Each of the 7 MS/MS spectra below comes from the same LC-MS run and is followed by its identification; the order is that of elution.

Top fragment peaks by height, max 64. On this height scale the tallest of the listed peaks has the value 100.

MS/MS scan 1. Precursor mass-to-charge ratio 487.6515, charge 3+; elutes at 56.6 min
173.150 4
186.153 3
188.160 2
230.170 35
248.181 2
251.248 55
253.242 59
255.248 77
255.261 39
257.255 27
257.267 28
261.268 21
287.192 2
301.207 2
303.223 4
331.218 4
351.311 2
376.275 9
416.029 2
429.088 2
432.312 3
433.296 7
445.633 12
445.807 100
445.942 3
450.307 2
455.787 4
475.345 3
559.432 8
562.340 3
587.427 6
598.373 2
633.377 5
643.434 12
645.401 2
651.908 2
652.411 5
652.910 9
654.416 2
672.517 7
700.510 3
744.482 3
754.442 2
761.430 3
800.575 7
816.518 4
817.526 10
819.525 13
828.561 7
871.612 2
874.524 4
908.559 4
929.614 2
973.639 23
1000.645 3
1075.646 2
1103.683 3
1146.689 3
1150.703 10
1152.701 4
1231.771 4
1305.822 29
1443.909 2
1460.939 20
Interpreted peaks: 376.275 is y1 +K(tmt); 433.296 is y2 +G; 562.340 is y3 +E; 633.377 is y4 +A; 761.430 is y5 +Q; 874.524 is y6 +L; 587.427 is b1 +(tmt)-K(tmt); 700.510 is b2 +L; 828.561 is b3 +Q; 450.307 is b4 2+ +A; 559.432 is a1; 672.517 is a2; 800.575 is a3; 1460.939 is parent; 230.170 is tag ion
Peptide call: (tmt)-K(tmt)LQAEGK(tmt) - probable, 90%
Monoisotopic mass: 1459.9331 Da | Intensity explained: 17% | Bonds covered: 6 of 6 | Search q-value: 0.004

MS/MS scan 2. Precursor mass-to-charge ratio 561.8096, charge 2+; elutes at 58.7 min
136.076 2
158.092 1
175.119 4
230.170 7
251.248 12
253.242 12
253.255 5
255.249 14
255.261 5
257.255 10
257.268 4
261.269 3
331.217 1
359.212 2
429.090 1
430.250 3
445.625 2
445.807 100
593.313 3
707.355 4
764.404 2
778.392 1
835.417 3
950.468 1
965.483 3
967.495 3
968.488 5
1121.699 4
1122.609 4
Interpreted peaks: 175.119 is y1 +R; 764.404 is y7; 359.212 is b1 +(tmt)-E; 430.250 is b2 +A; 593.313 is b3 +Y; 707.355 is b4 +N; 778.392 is b5 +A; 835.417 is b6 +G; 158.092 is y1-NH3; 331.217 is a1; 1122.609 is parent; 136.076 is immonium Y; 230.170 is tag ion
Peptide call: (tmt)-EAYNAGIR - probable, 90%
Monoisotopic mass: 1121.6032 Da | Intensity explained: 17% | Bonds covered: 7 of 7 | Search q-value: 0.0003

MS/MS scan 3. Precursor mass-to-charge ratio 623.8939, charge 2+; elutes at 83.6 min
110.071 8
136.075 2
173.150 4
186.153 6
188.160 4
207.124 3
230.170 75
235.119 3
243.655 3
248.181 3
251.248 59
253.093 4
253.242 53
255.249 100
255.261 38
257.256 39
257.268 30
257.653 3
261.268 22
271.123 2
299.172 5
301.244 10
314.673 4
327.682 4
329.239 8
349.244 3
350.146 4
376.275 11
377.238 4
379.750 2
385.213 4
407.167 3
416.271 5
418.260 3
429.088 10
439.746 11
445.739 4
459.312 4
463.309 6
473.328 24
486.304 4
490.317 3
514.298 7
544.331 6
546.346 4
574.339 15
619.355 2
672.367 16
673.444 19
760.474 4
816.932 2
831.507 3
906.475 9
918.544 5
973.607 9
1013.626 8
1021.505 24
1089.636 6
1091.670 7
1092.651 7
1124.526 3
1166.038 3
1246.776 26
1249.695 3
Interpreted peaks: 376.275 is y1 +K(tmt); 463.309 is y2 +S; 673.444 is y4 +PL; 760.474 is y5 +S; 831.507 is y6 +A; 918.544 is y7 +S; 329.239 is b1 +(tmt)-V; 416.271 is b2 +S; 574.339 is b4 +AS; 301.244 is a1; 459.312 is a3; 546.346 is a4; 1246.776 is parent; 230.170 is tag ion
Peptide call: (tmt)-VSASPLSK(tmt) - probable, 90%
Monoisotopic mass: 1245.7698 Da | Intensity explained: 25% | Bonds covered: 6 of 7 | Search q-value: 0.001

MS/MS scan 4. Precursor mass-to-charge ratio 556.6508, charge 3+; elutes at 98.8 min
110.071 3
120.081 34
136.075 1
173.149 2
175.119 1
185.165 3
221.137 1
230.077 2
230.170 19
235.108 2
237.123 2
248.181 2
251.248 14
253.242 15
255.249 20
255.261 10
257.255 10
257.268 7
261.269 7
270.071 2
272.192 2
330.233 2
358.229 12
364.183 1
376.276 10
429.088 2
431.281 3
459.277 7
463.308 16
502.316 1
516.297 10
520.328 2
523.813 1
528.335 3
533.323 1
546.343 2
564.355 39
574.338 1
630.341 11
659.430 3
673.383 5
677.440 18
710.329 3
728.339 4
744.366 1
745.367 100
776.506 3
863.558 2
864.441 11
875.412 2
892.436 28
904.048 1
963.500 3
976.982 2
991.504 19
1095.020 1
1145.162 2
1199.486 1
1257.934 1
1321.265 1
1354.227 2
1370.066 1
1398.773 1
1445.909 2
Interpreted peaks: 376.276 is y1 +K(tmt); 463.308 is y2 +S; 564.355 is y3 +T; 677.440 is y4 +I; 776.506 is y5 +V; 358.229 is b1 +(tmt)-Q; 459.277 is b2 +T; 516.297 is b3 +G; 630.341 is b4 +N; 745.367 is b5 +D; 892.436 is b6 +F; 991.504 is b7 +V; 546.343 is y3-H2O; 659.430 is y4-H2O; 728.339 is b5-NH3; 875.412 is b6-NH3; 330.233 is a1; 431.281 is a2; 864.441 is a6; 230.077 is int ND; 120.081 is immonium F; 230.170 is tag ion
Peptide call: (tmt)-QTGNDFVITSK(tmt) - secure, 99%
Monoisotopic mass: 1666.9296 Da | Intensity explained: 71% | Bonds covered: 10 of 10 | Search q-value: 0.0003

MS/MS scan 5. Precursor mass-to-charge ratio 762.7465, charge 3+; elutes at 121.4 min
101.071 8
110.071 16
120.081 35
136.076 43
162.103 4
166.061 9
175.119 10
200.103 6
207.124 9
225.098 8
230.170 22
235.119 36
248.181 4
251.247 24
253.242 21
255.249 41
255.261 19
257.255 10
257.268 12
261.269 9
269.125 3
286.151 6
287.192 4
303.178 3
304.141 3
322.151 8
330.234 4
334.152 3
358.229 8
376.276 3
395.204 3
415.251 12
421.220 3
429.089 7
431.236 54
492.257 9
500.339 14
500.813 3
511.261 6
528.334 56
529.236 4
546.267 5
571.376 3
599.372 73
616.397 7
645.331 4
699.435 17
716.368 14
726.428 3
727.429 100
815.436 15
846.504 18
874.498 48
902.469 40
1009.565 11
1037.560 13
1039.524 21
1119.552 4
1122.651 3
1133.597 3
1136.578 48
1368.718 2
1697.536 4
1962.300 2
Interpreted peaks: 175.119 is y1 +R; 303.178 is y2 +Q; 431.236 is y4 +GA; 546.267 is y5 +D; 645.331 is y6 +V; 716.368 is y7 +A; 815.436 is y8 +V; 902.469 is y9 +S; 1039.524 is y10 +H; 1136.578 is y11 +P; 287.192 is b1 +(tmt)-G; 358.229 is b2 +A; 415.251 is b3 +G; 528.334 is b4 +L; 599.372 is b5 +A; 727.429 is b6 +Q; 874.498 is b7 +F; 1037.560 is b8 +Y; 286.151 is y2-NH3; 529.236 is y5-NH3; 511.261 is y10-H2O 2+; 1119.552 is y11-NH3; 330.234 is a2; 500.339 is a4; 571.376 is a5; 699.435 is a6; 846.504 is a7; 1009.565 is a8; 200.103 is int AQ; 207.124 is int PH-CO; 225.098 is int HS; 235.119 is int PH; 304.141 is int PHS-H2O; 322.151 is int PHS; 395.204 is int HSVA; 421.220 is int PHSV; 492.257 is int PHSVA; 101.071 is immonium Q; 110.071 is immonium H; 120.081 is immonium F; 136.076 is immonium Y; 230.170 is tag ion
Peptide call: (tmt)-GAGLAQFYIPHSVAVDGAQR - secure, 99%
Monoisotopic mass: 2285.2120 Da | Intensity explained: 81% | Bonds covered: 18 of 19 | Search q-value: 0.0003

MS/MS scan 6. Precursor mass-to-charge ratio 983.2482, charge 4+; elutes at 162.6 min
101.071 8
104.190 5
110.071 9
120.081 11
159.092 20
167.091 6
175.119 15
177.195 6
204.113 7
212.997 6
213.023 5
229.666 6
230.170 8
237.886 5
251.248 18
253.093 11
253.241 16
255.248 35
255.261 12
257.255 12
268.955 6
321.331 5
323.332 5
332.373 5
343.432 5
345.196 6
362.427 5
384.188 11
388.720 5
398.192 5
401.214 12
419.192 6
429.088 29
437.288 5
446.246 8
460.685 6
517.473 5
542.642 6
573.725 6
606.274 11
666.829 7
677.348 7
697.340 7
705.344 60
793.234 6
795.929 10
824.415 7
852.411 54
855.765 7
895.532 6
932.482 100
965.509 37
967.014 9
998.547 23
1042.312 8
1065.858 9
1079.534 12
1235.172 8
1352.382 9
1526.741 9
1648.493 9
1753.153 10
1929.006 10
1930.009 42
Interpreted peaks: 175.119 is y1 +R; 401.214 is y3 +PE; 932.482 is y8; 795.929 is y11 2+ +WK(tmt)D; 1930.009 is y14 +PEL; 345.196 is b1 +(tmt)-D; 446.246 is b2 +T; 606.274 is b3 +C(cam); 705.344 is b4 +V; 852.411 is b5 +F; 1079.534 is b7 +IN; 384.188 is y3-NH3; 677.348 is a4; 824.415 is a5; 253.093 is int HD; 419.192 is int PSSF; 998.547 is int PELWK(tmt)D; 101.071 is immonium Q; 110.071 is immonium H; 120.081 is immonium F; 159.092 is immonium W; 230.170 is tag ion
Peptide call: (tmt)-DTC(cam)VFINQWQINHDPELWK(tmt)DPSSFIPER - probable, 90%
Monoisotopic mass: 3928.9612 Da | Intensity explained: 54% | Bonds covered: 11 of 27 | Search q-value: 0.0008

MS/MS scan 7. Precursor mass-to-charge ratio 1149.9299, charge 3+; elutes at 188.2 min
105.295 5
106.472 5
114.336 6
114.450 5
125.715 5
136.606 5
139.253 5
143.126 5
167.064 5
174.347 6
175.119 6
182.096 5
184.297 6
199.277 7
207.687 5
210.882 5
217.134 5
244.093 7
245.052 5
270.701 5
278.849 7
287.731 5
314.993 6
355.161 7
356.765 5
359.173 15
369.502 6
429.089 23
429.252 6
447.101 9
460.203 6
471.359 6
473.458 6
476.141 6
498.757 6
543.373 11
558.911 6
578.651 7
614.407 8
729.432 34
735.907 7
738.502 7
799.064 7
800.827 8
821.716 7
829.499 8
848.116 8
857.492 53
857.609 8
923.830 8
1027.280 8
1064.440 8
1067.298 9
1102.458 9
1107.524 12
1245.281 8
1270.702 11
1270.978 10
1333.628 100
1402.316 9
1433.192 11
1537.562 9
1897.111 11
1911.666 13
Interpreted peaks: 175.119 is y1 +R; 1107.524 is y8; 1333.628 is y10 +PE; 543.373 is b3 +(tmt)-VTI; 614.407 is b4 +A; 729.432 is b5 +D; 857.492 is b6 +Q; 829.499 is a6; 355.161 is int PEQ; 359.173 is int PFN
Peptide call: (tmt)-VTIADQPFNLTSGDSLLIPEQSQFQWQR - probable, 90%
Monoisotopic mass: 3446.7673 Da | Intensity explained: 39% | Bonds covered: 7 of 27 | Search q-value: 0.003

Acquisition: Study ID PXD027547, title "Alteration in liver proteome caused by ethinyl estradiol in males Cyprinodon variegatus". In terms of species, the sample is from Cyprinodon variegatus. The study asks how the synthetic estrogen ethinyl estradiol changes the liver proteome of adult male sheepshead minnow. Fish were exposed to 100 ng/L ethinyl estradiol or a DMSO solvent control for 7 days. Five pools per treatment, each of three fish, were labelled in one TMT10-plex set and split into 8 fractions. The sample: run type: fraction series; material: liver; sex: male; TMT mix: 5 ethinyl estradiol 100 ng/L pools and 5 solvent control (DMSO) pools; time: 7 days exposure. The protein sample was treated with trypsin for digestion. Data were collected on LTQ Orbitrap Elite.